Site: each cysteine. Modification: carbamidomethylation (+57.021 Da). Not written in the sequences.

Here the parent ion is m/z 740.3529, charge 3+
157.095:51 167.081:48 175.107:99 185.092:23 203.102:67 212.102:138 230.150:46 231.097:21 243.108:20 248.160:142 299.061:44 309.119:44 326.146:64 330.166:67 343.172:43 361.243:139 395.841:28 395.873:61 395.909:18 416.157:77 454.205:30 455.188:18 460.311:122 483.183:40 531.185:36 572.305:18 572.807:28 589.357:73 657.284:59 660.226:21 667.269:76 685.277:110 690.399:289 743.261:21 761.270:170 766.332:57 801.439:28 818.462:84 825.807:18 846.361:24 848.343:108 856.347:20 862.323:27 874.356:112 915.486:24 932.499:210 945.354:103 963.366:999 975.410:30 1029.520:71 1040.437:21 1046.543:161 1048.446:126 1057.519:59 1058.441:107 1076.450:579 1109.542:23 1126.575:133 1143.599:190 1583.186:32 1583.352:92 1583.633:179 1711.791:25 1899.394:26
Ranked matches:
1. TTTEDHYDIPNNQTEVLTK: secure, 99%
Elemental formula: C94H147N25O37 | Precursor mass error: -0.9 ppm | Intensity explained: 75% | Observed mass: 2218.037 Da | Order not shown by the fragments: T3-H6, T18-K19
Matched peaks:
175.107  a2
185.092  b2-18
203.102  b2
212.102  int(PN)
230.150  y2-18
231.097  int(TE)
243.108  int(NQ)
248.160  y2
326.146  int(PNN)
330.166  int(TEV)
361.243  y3
416.157  int(DHY)
454.205  int(PNNQ)
460.311  y4
483.183  int(TEDH)
531.185  int(DHYD)
572.305  y10(2+)
589.357  y5
657.284  a6
667.269  b6-18
685.277  b6
690.399  y6
801.439  y7-17
818.462  y7
848.343  b7
932.499  y8
945.354  b8-18
963.366  b8
1029.520  y9-17
1046.543  y9
1058.441  b9-18
1076.450  b9
1126.575  y10-17
1143.599  y10

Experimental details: The sample was prepared from Schistosoma mansoni. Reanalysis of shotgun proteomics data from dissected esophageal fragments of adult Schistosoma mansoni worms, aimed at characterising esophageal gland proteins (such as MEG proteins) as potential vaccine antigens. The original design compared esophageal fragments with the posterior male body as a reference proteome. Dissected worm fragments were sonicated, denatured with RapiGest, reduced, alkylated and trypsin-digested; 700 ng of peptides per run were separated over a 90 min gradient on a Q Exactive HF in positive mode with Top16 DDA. Conditions of this sample: material: esophageal fragment of adult worm; time: adult, 45 days after mouse infection. Digestion of the proteins employed trypsin. These spectra were measured on Q Exactive HF.